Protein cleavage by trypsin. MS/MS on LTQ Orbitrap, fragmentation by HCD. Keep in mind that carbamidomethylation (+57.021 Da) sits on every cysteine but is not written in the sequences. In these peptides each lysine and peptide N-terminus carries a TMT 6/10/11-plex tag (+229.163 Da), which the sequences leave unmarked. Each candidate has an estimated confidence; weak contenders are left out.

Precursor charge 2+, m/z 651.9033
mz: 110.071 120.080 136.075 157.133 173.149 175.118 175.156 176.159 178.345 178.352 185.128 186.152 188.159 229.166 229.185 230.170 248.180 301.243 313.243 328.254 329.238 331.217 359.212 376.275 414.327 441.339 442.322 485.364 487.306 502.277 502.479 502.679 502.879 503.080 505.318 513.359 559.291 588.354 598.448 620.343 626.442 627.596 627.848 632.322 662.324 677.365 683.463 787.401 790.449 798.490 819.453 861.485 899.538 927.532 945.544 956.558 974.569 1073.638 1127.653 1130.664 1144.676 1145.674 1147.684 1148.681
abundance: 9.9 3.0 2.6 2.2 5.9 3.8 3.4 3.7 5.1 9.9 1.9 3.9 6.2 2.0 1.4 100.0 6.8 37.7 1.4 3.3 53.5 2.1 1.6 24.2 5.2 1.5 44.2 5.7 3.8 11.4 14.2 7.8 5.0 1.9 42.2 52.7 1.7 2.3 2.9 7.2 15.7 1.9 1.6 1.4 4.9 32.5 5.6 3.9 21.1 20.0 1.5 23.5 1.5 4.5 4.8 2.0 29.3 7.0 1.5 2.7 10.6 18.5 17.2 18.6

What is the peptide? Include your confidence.
VLAIGDEK (very high)

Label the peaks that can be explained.
ion	m/z
internal LA-CO	157.133
internal LA	185.128
cleaved tag	230.170
a1	301.243
b1	329.238
y1	376.275
a2	414.327
b2	442.322
a3	485.364
y2-H2O	487.306
y2	505.318
b3	513.359
a4	598.448
y3	620.343
b4	626.442
y4	677.365
b5	683.463
y5	790.449
b6	798.490
y6	861.485
a7	899.538
b7	927.532
y7-H2O	956.558
y7	974.569

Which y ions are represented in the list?
y1, y2, y3, y4, y5, y6 and y7.

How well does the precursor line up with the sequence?
The m/z should be 651.9053 in theory, so the error is -3.1 ppm.